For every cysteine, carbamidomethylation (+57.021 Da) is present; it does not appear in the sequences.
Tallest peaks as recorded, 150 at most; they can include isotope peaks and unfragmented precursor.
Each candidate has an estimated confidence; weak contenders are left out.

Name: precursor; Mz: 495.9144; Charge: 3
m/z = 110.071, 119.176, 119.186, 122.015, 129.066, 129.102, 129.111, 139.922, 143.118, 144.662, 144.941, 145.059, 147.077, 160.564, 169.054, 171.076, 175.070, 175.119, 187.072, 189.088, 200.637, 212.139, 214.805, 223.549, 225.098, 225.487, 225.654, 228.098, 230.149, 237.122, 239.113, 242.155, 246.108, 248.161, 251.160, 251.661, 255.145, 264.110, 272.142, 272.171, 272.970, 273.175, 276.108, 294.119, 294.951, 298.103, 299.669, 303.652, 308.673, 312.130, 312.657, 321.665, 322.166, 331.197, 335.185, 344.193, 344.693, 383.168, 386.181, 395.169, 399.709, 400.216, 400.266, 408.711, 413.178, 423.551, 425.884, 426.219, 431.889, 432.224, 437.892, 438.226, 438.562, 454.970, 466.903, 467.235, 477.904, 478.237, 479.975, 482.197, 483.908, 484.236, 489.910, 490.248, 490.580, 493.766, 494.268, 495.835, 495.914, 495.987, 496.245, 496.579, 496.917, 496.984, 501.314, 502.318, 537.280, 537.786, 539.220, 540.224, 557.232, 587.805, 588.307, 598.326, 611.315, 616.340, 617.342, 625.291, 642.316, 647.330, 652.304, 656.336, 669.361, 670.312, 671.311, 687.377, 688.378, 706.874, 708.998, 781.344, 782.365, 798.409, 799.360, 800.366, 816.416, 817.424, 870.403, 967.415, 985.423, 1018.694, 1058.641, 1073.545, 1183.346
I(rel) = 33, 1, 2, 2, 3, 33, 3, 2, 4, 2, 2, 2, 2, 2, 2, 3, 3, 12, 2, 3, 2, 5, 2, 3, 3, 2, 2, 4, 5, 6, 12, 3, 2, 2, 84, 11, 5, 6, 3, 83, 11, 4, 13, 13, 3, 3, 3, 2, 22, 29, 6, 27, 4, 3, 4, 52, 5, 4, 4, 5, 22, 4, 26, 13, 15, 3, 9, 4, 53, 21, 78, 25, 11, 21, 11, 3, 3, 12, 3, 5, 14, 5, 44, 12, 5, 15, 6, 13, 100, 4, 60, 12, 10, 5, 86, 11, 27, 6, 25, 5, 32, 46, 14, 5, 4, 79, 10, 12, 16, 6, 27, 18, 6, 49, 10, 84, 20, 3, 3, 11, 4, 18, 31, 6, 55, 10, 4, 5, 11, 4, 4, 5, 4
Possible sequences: {"SSHTSGIEADTKPR": "very strong"}
Elemental formula: C60H100N20O24 | Monoisotopic mass: 1484.7219 Da | Precursor mass error: -0.4 ppm | Explained intensity: 81% | From protein: FERM domain-containing protein 6 (FRMD6, Q96NE9) | Location: 391-404 | Residues the ladder does not order: none
Fragment matches: Imm-H (110.071) | internal SG (145.059) | a2 (147.077) | internal TS-18 (171.076) | b2 (175.070) | y1 (175.119) | internal AD (187.072) | internal TS (189.088) | y3^2 (200.637) | internal TK-18 (212.139) | internal SH (225.098) | internal TSG-18 (228.098) | internal TK (230.149) | internal HT (239.113) | y4-18^2 (242.155) | internal TSG (246.108) | y4^2 (251.160) | y4^2+i (251.661) | y2-17 (255.145) | y2 (272.171) | y2+i (273.175) | b3-18 (294.119) | y5-18^2 (299.669) | y5^2 (308.673) | b3 (312.130) | y6-18^2 (335.185) | y6^2 (344.193) | y6^2+i (344.693) | internal HTSG (383.168) | b4-18 (395.169) | y7-18^2 (399.709) | y3 (400.266) | y7^2 (408.711) | b4 (413.178) | y12^3 (437.892) | y12^3+i (438.226) | y12^3+2i (438.562) | y13^3 (466.903) | y13^3+i (467.235) | b5-18 (482.197) | parent-18^3 (489.910) | parent-18^3+i (490.248) | parent-18^3+2i (490.580) | y9^2 (493.766) | y9^2+i (494.268) | parent^3 (495.914) | parent^3+i (496.245) | parent^3+2i (496.579) | parent^3+3i (496.917) | y4 (501.314) | y4+i (502.318) | y10^2 (537.280) | y10^2+i (537.786) | b6-18 (539.220) | b6-18+i (540.224) | b6 (557.232) | y11^2 (587.805) | y11^2+i (588.307) | y5-18 (598.326) | y5 (616.340) | y5+i (617.342) | a7 (642.316) | y12-18^2 (647.330) | b7-18 (652.304) | y12^2 (656.336) | y6-18 (669.361) | b7 (670.312) | b7+i (671.311) | y6 (687.377) | y6+i (688.378) | b8-18 (781.344) | y7-18 (798.409) | b8 (799.360) | b8+i (800.366) | y7 (816.416) | y7+i (817.424) | b9 (870.403) | b10-18 (967.415) | b10 (985.423) | y10 (1073.545)

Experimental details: Organism: Homo sapiens. MS2 fragmentation method: HCD.